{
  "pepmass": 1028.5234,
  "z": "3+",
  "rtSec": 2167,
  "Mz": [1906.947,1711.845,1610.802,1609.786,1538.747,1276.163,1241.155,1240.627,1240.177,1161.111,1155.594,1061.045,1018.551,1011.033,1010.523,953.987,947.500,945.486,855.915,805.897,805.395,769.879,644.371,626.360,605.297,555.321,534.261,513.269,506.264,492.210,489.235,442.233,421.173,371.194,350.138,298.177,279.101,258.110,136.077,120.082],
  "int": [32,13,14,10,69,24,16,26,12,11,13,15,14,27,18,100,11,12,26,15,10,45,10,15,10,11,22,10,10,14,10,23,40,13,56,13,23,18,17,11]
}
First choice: YDAALAGTSLTLPVTAPGNDHAYYLYVAR, very strong
Molecular formula: C141H211N35O43 | Calculated monoisotopic mass: 3082.5400 Da | Bond coverage: 15 of 28 | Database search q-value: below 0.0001 | Order not shown by the fragments: Y1-D2, G7-T8, S9-L10, P13-V14, P17-D20, Y23-R29
Fragment matches: 136.077 is imm(Y), 258.110 is internal-DAA, 279.101 is b2, 298.177 is internal-PVT, 350.138 is b3, 371.194 is internal-DAAL, 421.173 is b4, 506.264 is a5, 534.261 is b5, 605.297 is b6, 769.879 is y13^2, 805.395 is y14^2, 805.897 is y14^2 13C, 855.915 is y15^2, 945.486 is b10-18, 947.500 is y7, 953.987 is y17^2, 1010.523 is y18^2, 1011.033 is y18^2 13C, 1018.551 is y8, 1061.045 is y19^2, 1155.594 is y9, 1161.111 is y21^2, 1538.747 is y13, 1609.786 is y14, 1610.802 is y14 13C, 1906.947 is y17

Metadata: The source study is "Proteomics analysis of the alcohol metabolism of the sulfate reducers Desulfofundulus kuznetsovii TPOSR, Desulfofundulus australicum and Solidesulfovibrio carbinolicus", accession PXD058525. Sample details: material: cells; genotype: wild type; treatment: electron donor: ethanol; dose: 20 mM; medium: sulfate basal medium with cobalt and vitamin B12; time: mid-exponential phase. enzyme=trypsin. Tandem mass spectra were obtained on Orbitrap Exploris 480 by means of HCD fragmentation.